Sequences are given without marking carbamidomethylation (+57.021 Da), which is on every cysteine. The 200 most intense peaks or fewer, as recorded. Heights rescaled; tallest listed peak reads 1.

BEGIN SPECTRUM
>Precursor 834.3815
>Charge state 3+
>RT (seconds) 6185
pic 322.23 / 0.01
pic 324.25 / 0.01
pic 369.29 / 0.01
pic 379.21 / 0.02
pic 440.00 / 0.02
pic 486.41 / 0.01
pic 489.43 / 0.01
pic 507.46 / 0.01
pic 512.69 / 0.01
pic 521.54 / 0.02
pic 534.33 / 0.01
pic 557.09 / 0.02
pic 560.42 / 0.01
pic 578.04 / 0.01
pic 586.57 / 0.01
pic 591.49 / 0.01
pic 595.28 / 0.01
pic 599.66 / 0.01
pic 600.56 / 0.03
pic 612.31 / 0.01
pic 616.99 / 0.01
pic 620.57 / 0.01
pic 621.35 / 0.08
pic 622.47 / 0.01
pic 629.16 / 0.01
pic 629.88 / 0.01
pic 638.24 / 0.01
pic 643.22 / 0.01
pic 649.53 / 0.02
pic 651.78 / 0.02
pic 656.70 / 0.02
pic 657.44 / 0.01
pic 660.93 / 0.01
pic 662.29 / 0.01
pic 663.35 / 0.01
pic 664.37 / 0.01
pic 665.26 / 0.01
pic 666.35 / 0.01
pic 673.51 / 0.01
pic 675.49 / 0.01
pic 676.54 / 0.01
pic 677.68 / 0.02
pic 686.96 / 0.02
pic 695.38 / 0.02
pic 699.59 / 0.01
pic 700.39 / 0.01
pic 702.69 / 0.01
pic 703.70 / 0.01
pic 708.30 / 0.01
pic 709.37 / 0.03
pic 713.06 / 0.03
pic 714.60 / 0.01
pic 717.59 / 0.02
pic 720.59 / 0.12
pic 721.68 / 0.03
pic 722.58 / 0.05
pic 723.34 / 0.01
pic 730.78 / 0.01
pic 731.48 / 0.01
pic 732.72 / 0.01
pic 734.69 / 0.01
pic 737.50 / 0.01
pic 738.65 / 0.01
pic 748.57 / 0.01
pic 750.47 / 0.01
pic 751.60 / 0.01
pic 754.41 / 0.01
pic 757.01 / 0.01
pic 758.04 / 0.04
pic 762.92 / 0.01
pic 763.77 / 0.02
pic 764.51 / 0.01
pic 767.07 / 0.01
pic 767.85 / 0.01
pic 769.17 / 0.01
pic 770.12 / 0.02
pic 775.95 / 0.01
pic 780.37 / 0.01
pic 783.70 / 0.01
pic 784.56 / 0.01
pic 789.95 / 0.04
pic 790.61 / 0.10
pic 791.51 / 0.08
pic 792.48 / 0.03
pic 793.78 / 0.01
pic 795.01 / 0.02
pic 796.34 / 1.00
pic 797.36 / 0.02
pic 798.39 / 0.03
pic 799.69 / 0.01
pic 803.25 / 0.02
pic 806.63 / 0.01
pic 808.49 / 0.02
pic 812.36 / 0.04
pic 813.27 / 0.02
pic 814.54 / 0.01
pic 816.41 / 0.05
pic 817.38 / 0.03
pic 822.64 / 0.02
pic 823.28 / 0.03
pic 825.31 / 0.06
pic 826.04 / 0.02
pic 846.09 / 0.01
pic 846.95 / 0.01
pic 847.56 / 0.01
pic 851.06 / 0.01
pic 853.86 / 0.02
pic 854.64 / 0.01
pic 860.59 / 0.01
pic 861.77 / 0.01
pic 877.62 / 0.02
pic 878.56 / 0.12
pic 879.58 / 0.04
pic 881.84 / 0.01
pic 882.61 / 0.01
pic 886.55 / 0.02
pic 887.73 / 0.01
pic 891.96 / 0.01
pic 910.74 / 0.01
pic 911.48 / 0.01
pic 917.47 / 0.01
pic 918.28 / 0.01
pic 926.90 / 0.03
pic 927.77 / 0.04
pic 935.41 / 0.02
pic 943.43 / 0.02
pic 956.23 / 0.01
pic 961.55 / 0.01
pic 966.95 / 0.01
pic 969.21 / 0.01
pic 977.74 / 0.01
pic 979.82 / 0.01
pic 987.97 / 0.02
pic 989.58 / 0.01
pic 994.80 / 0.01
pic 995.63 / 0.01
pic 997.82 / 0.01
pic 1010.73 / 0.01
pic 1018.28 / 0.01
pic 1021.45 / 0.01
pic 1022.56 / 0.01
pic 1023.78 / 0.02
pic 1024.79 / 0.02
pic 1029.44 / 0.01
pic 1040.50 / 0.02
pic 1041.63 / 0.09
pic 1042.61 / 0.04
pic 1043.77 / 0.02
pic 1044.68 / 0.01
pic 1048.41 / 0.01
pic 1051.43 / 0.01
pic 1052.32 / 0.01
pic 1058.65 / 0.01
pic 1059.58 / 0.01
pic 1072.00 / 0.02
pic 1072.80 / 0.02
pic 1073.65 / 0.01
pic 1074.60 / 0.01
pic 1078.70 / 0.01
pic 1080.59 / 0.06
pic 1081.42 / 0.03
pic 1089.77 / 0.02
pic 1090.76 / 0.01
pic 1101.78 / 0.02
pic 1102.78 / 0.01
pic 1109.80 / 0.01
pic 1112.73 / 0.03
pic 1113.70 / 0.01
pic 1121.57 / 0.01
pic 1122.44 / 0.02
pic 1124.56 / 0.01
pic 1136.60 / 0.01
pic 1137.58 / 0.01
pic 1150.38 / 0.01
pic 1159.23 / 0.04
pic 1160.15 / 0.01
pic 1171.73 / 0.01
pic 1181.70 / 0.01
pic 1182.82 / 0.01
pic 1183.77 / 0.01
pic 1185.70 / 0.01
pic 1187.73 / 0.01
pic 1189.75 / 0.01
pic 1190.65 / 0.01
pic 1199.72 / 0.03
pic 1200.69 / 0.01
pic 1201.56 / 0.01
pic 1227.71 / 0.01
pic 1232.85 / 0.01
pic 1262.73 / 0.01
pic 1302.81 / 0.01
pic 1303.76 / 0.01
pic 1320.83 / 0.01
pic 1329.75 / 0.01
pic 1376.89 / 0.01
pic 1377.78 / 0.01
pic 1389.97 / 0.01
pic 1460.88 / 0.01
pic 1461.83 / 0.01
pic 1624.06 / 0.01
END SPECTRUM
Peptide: DPEGNK[+8.0142]YMDMLSAYSAVNQGHR[+10.0083]
Certainty: very high
Also possible: none
Modified residues: a heavy SILAC label on K6 and a heavy SILAC label on R22; Error: -0.1 ppm; Observed mass: 2500.123 Da; Order not fixed by the main ion series: P2-E3, G4-K6, Y7-L11, N18-H21
Fragment assignments: 621.35 y5, 720.59 y6, 791.51 y7, 878.56 y8, 1041.63 y9, 1112.73 y10, 557.09 y10^2, 1199.72 y11, 600.56 y11^2, 926.90 y16^2, 1080.59 y19^2, 796.34 y21^3, 695.38 b12^2, 1159.23 b21^2, 622.47 y5 iso1, 721.68 y6 iso1, 792.48 y7 iso1, 879.58 y8 iso1, 1042.61 y9 iso1, 1113.70 y10 iso1, 1200.69 y11 iso1

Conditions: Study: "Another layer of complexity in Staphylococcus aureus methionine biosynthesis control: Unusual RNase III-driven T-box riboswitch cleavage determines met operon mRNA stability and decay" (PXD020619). The sample originates from Staphylococcus aureus subsp. aureus str. Newman. Protease for the digest: trypsin. Fragmentation by CID. Expect fragment mass errors of up to 0.5 m/z.